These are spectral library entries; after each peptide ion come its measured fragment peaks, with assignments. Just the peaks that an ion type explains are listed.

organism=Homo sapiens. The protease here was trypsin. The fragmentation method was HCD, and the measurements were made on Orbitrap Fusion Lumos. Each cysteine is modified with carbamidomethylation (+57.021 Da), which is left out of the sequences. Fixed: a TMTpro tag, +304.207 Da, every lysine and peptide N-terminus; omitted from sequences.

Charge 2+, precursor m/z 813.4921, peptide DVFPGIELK
picco 305.2139: 32 "tag ion"
picco 420.2406: 67 "b1"
picco 451.3193: 100 "y1"
picco 491.3141: 10 "a2"
picco 519.3092: 41 "b2"
picco 564.4033: 22 "y2"
picco 638.3838: 13 "a3"
picco 666.3775: 50 "b3"
picco 693.4453: 16 "y3"
picco 845.5390: 23 "y5-H2O"
picco 942.5929: 14 "y6-H2O"
picco 960.6033: 57 "y6"
picco 961.6061: 64 "y6 M+1"
picco 1107.6725: 10 "y7"
How sure: 0.99

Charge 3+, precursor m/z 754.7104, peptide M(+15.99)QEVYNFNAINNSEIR
picco 120.0804: 24 "immonium F"
picco 136.0752: 48 "immonium Y"
picco 175.1184: 17 "y1"
picco 234.1229: 9 "int(NF-CO)"
picco 262.1178: 12 "int(NF)"
picco 278.1127: 17 "int(YN)"
picco 288.2023: 16 "y2"
picco 305.2136: 12 "tag ion"
picco 452.2491: 32 "b1"
picco 504.2764: 12 "y4"
picco 580.3072: 22 "b2"
picco 618.3196: 18 "y5"
picco 645.3514: 19 "b3-CH4SO"
picco 709.3477: 89 "b3"
picco 715.3351: 12 "y6-NH3"
picco 732.3622: 84 "y6"
picco 744.4199: 24 "b4-CH4SO"
picco 780.4232: 8 "a4"
picco 808.4178: 100 "b4"
picco 845.4459: 63 "y7"
picco 916.4826: 48 "y8"
picco 971.4803: 32 "b5"
picco 1013.4998: 15 "y9-NH3"
picco 1030.5256: 66 "y9"
picco 1085.5229: 28 "b6"
picco 1177.5933: 29 "y10"
picco 1274.6101: 10 "y11-NH3"
picco 1291.6351: 23 "y11"
picco 1437.6735: 7 "y12-NH3"
picco 1438.6738: 8 "y12-NH3 M+1"
picco 1454.6981: 16 "y12"
How sure: 0.99